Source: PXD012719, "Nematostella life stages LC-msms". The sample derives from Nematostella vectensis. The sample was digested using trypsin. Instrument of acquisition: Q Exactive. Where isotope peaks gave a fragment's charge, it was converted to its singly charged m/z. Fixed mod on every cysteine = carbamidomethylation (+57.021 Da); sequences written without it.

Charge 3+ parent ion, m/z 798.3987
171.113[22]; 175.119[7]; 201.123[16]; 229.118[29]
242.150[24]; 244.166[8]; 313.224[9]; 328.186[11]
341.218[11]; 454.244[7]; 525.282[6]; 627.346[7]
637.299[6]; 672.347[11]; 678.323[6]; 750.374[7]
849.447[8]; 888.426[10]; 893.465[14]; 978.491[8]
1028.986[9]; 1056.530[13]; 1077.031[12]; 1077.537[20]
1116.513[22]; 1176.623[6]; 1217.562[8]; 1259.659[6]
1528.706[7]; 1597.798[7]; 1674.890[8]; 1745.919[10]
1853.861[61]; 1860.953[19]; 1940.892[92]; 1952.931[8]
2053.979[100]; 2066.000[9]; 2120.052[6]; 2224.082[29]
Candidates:
  (carb)-HTAVNYPLTDYVSYVPNAPTK, probability 15%
  LETENSGLAASLEKECKEVER isolated at M+1, probability 5%
  HTAVNYPLTDYVSYVPNAPTK(carb), probability 5%
Observed mass: 2392.174 Da
Ions assigned, assuming the first:
171.113[22] [unknown]; 175.119[7] [unknown]; 201.123[16] [unknown]; 229.118[29] [unknown]
242.150[24] [unknown]; 244.166[8] [unknown]; 313.224[9] [unknown]; 328.186[11] [y3-NH3]
341.218[11] [unknown]; 454.244[7] [unknown]; 525.282[6] [unknown]; 627.346[7] [y6]
637.299[6] [unknown]; 672.347[11] [unknown]; 678.323[6] [unknown]; 750.374[7] [unknown]
849.447[8] [unknown]; 888.426[10] [unknown]; 893.465[14] [unknown]; 978.491[8] [unknown]
1028.986[9] [unknown]; 1056.530[13] [y19++]; 1077.031[12] [unknown]; 1077.537[20] [unknown]
1116.513[22] [unknown]; 1176.623[6] [unknown]; 1217.562[8] [unknown]; 1259.659[6] [unknown]
1528.706[7] [unknown]; 1597.798[7] [unknown]; 1674.890[8] [unknown]; 1745.919[10] [unknown]
1853.861[61] [unknown]; 1860.953[19] [unknown]; 1940.892[92] [unknown]; 1952.931[8] [unknown]
2053.979[100] [unknown]; 2066.000[9] [unknown]; 2120.052[6] [unknown]; 2224.082[29] [unknown]